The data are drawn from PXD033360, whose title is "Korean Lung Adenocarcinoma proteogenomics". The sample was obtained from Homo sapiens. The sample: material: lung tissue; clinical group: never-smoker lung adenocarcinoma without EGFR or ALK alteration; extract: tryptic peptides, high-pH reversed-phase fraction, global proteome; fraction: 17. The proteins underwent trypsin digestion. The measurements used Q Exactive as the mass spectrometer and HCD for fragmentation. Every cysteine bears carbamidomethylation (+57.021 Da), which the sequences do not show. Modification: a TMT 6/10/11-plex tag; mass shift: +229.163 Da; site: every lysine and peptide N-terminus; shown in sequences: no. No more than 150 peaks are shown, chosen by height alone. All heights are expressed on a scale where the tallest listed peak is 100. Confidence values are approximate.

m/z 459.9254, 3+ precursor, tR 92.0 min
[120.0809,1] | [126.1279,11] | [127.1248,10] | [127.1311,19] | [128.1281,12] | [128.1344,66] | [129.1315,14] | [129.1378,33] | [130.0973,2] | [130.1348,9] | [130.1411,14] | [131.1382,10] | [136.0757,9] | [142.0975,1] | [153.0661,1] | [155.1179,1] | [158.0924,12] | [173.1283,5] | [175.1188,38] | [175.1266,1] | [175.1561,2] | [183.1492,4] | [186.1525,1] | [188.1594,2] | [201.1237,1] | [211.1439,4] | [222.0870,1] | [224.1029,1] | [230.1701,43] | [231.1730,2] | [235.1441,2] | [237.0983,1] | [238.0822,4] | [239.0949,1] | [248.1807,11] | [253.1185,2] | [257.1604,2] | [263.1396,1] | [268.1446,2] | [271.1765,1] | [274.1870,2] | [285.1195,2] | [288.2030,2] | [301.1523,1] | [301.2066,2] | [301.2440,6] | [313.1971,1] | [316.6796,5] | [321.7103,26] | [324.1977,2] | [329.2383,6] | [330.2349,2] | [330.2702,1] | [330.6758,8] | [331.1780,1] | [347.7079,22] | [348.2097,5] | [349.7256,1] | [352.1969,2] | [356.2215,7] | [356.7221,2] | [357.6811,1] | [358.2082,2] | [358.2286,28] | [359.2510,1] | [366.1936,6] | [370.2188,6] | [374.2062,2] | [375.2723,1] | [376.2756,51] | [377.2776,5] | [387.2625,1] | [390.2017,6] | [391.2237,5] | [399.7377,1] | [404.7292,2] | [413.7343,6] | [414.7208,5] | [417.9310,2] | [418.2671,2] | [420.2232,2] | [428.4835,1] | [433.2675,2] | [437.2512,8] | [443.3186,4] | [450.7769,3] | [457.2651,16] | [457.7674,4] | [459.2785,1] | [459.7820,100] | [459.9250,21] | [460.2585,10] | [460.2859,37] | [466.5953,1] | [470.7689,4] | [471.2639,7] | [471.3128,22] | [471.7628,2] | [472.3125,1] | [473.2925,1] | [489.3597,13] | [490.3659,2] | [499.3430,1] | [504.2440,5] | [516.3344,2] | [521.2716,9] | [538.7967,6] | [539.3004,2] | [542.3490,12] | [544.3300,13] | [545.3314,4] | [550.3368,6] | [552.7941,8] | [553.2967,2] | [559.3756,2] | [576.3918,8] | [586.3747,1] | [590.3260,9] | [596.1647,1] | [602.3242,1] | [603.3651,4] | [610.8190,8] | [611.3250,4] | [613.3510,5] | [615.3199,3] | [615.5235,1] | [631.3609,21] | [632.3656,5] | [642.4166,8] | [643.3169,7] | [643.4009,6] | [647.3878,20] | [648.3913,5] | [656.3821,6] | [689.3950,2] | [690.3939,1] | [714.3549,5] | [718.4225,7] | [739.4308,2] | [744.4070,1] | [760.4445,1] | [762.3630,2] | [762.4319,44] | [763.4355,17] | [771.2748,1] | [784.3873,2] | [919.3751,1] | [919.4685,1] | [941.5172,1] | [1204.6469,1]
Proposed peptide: CNRAPIYVR (near certain)
PTMs: only the fixed ones; Monoisotopic mass: 1376.7550 Da; Precursor mass error: -0.4 ppm; Intensity explained: 40%; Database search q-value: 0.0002; Taxon: Homo sapiens; Order not shown by the fragments: none
Peak assignments: 128.13 reporter, 230.17 whole tag, 175.12 y(1), 129.14 reporter, 459.93 precursor 3+, 647.39 y(5), 127.13 reporter, 129.13 reporter, 130.14 reporter, 158.09 y(1)-NH3, 128.13 reporter, 126.13 reporter, 131.14 reporter, 127.12 reporter, 460.26 precursor 3+ isotope, 136.08 imm Y, 130.13 reporter, 330.68 b(3) 2+, 437.25 y(3), 552.79 b(7) 2+, 471.26 b(6) 2+, 643.32 b(3)-NH3, 718.42 y(6), 390.20 b(1), 550.34 y(4), 366.19 b(4) 2+, 414.72 b(5) 2+, 714.35 b(4)-NH3, 504.24 b(2), 648.39 y(5) isotope, 374.21 int(PIY), 553.30 b(7) 2+ isotope, 420.22 y(3)-NH3, 471.76 b(6) 2+ isotope, 257.16 y(2)-NH3, 324.20 y(5) 2+, 274.19 y(2), 231.17 whole tag isotope, 941.52 b(6), 602.32 b(8) 2+, 331.18 b(3) 2+ isotope, 357.68 b(4)-NH3 2+